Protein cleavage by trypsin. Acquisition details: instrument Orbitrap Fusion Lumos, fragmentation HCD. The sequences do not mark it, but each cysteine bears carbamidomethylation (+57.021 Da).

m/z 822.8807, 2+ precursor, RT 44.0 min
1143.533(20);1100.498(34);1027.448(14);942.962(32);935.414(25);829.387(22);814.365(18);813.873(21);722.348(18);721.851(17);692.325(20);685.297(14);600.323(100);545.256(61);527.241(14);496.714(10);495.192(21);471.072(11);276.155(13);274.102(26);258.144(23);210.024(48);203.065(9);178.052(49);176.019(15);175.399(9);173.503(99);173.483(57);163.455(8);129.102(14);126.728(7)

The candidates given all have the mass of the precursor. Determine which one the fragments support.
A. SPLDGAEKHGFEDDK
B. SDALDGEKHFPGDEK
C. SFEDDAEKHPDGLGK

(B)
Matched fragment ions of the b and y series: 1 for A, 10 for B and 0 for C.

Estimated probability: 0.99
Annotation: 129.102 -> y1-H2O+, 203.065 -> b2+, 258.144 -> y2-H2O+, 274.102 -> b3+, 276.155 -> y2+, 527.241 -> y5-H2O+, 545.256 -> y5+, 685.297 -> b13++, 692.325 -> y6+, 721.851 -> y13++, 722.348 -> y13++ iso1, 813.873 -> prec-H2O++, 814.365 -> prec-NH3++, 829.387 -> y7+, 935.414 -> b9-H2O+, 1100.498 -> b10+, 1143.533 -> y10+